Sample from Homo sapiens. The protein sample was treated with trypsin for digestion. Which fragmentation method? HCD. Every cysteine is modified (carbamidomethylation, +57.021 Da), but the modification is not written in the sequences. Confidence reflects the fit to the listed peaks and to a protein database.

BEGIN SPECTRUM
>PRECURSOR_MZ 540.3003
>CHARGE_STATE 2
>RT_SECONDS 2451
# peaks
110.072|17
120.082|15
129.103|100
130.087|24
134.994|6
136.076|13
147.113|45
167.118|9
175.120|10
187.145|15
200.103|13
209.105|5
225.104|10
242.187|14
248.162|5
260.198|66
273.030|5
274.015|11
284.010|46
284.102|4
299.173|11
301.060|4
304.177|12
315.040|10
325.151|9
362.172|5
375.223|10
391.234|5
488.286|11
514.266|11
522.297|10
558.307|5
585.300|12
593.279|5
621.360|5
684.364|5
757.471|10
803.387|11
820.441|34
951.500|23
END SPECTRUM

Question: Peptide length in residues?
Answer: Residue count: 9.

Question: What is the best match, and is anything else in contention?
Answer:
* KMAQVFDLK | near certain, 99%

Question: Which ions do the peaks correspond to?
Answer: 147.113 is y1; 260.198 is y2; 375.223 is y3; 522.297 is y4; 621.360 is y5; 951.500 is y8; 558.307 is b5; 129.103 is y1-H2O; 130.087 is y1-NH3; 242.187 is y2-H2O; 803.387 is b7-NH3; 299.173 is int. AQV; 362.172 is int. VFD; 120.082 is imm(F)